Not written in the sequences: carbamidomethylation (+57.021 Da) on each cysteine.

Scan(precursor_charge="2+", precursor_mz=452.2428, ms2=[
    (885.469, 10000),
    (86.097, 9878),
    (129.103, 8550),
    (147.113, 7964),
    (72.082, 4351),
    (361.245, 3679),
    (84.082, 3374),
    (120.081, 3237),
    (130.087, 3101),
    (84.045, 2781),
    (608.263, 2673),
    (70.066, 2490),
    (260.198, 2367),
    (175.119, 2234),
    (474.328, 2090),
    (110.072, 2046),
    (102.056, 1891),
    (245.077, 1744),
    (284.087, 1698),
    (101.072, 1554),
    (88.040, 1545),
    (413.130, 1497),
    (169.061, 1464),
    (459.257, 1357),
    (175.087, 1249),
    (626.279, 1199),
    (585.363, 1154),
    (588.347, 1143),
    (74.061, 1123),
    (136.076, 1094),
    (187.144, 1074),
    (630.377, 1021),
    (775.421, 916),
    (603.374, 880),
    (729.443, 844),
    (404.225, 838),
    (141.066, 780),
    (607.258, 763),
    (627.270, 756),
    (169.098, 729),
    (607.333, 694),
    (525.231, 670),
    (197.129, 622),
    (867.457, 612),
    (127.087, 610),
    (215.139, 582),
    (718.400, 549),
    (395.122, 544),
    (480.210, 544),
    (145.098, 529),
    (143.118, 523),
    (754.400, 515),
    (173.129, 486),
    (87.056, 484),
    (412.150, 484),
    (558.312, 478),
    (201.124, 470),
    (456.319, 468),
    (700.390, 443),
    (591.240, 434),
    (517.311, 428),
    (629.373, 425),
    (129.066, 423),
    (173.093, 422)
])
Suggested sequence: QGDELTLK - weak, 50% or QGDELTIK - weak, 50%
Measured neutral mass: 902.471 Da
Interpreted peaks (best match): y1 = 147.113 | y2 = 260.198 | y3 = 361.245 | y4 = 474.328 | y5 = 603.374 | y6 = 718.400 | y7 = 775.421 | y1-H2O = 129.103 | y1-NH3 = 130.087 | y4-H2O = 456.319 | y5-H2O = 585.363 | y6-H2O = 700.390 | b2-NH3 = 169.061 | b3-NH3 = 284.087 | b4-H2O = 412.150 | b4-NH3 = 413.130 | b5-H2O = 525.231 | b6-H2O = 626.279 | a1 = 101.072 | immonium T = 74.061 | immonium E-H2O = 84.045 | immonium K-NH3 = 84.082 | immonium L/I = 86.097 | immonium D = 88.040 | immonium E = 102.056

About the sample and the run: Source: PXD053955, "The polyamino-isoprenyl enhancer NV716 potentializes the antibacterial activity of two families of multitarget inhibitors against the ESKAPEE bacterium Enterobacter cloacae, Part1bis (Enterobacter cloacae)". This one is from Enterobacter cloacae. The sample: strain: ATCC 23355; material: cell lysate; extract: streptavidin enrichment of click-labelled proteins. Digestion of the proteins employed trypsin. Instrument | Q Exactive Plus. Peaks come from MaxQuant's processed lists, in which most multiply charged fragments are given as 1+.